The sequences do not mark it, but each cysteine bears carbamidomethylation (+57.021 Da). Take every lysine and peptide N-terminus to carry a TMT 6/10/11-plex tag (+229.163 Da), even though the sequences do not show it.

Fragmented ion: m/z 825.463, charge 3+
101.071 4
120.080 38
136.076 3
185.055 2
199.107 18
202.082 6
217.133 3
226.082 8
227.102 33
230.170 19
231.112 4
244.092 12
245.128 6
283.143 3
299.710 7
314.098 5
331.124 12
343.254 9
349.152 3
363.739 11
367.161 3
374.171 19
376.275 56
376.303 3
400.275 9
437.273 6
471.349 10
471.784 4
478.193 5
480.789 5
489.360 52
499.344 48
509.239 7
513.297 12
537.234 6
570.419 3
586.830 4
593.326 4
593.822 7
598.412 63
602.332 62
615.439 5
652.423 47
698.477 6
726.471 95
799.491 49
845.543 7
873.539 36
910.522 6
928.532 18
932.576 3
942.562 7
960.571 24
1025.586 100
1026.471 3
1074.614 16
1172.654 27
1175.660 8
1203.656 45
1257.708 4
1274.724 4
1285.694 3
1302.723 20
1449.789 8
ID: IGVVQFSNEVFPEFYLK
Est. probability: 99%
Modified residues: only the fixed ones
Elemental formula: C114[13C]8H182N22[15N]2O30
Share of listed intensity explained: 87%
Bonds covered: 16 of 16
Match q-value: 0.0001
Protein match: Collagen type VI alpha 3 chain (COL6A3, A0ABI7X184)
Observed mass: 2473.367 Da
Order not shown by the fragments: none
Peak labels: immonium Q = 101.07; immonium F = 120.08; immonium Y = 136.08; internal PE-CO = 199.11; internal SN = 202.08; internal FP-CO = 217.13; internal NE-H2O = 226.08; internal PE = 227.10; tag ion = 230.17; internal NE = 244.09; internal FP = 245.13; internal SNE = 331.12; b1 = 343.25; internal FSN = 349.15; internal FPE = 374.17; y1 = 376.28; b2 = 400.28; a3 = 471.35; internal FSNE = 478.19; y2 = 489.36; b3 = 499.34; y6++ = 513.30; internal PEFY = 537.23; a4 = 570.42; y7++ = 586.83; b4 = 598.41; y3 = 652.42; a5 = 698.48; b5 = 726.47; y4 = 799.49; a6 = 845.54; b6 = 873.54; y5-H2O = 910.52; y5 = 928.53; a7 = 932.58; b7-H2O = 942.56; b7 = 960.57; y6 = 1025.59; b8 = 1074.61; y7 = 1172.65; a9 = 1175.66; b9 = 1203.66; a10 = 1274.72; b10-NH3 = 1285.69; b10 = 1302.72; b11 = 1449.79

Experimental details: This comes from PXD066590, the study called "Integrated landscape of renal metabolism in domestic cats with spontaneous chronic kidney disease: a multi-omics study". The analysed material came from Felis catus. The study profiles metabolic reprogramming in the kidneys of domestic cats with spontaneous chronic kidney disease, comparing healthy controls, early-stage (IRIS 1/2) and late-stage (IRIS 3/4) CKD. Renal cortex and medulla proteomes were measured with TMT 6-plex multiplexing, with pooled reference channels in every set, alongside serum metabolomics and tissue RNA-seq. Recorded for this sample: material: kidney medulla. The proteins underwent trypsin digestion. Recorded on Orbitrap Fusion Lumos.